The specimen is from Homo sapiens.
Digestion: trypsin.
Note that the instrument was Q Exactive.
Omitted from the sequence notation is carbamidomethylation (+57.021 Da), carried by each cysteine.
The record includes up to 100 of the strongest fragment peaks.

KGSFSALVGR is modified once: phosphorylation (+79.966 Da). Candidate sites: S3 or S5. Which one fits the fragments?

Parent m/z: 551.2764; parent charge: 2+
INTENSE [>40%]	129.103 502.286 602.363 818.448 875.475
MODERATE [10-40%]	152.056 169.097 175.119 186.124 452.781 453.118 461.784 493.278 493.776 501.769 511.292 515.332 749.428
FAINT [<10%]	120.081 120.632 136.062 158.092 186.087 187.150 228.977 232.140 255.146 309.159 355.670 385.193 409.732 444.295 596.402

Evidence: y6 at 602.363 and y7 at 749.428. Fits S3. Does not fit S5. It is on S3, making the peptide KGS[+79.9663]FSALVGR.

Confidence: confident, 99%
Peaks accounted for: Imm-F = 120.081, y1-NH3 = 158.092, b2-NH3 = 169.097, y1 = 175.119, b2 = 186.124, y2 = 232.140, b3-H3PO4 = 255.146, y8-H3PO4++ = 409.732, y4 = 444.295, p-H3PO4++ = 502.286, y5 = 515.332, y6 = 602.363, y7 = 749.428, y8-H3PO4 = 818.448, y9-H3PO4 = 875.475